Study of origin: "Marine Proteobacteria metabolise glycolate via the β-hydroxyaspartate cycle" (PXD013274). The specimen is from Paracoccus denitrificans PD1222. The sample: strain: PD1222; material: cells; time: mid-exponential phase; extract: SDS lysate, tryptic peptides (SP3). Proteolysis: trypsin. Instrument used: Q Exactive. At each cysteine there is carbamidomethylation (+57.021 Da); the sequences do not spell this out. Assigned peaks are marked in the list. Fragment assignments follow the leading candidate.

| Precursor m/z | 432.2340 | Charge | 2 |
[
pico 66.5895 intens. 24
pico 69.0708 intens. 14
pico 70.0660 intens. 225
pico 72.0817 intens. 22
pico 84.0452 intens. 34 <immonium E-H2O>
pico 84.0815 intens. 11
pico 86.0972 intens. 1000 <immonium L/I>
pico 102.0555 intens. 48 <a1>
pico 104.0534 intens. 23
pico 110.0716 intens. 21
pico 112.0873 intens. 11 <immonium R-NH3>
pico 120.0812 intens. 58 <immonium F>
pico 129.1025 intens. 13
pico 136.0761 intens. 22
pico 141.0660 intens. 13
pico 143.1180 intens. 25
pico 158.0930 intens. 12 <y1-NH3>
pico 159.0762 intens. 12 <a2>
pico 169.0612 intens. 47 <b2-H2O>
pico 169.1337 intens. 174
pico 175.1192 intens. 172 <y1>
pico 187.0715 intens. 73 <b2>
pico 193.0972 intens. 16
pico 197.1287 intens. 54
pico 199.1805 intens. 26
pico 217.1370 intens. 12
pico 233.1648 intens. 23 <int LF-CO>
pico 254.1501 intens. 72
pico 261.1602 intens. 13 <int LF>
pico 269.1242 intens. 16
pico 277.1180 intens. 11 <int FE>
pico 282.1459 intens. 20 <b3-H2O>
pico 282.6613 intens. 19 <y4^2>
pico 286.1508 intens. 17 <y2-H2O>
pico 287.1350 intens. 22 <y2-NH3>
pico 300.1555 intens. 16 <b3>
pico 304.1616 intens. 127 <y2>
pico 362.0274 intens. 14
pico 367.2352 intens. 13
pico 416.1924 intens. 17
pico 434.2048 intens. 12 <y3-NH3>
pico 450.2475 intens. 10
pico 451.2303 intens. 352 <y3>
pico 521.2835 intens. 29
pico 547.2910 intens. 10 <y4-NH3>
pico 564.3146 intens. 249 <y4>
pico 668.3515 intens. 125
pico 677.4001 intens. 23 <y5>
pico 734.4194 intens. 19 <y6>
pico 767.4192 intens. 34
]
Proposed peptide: EGILFER, 0.99
PTMs: none; Elemental formula: C39H62N10O12; Monoisotopic mass: 862.4549 Da; Error: -1.6 ppm; Intensity explained: 70%; Cleavages seen: 6 of 6; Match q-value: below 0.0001; Order taken from the database: none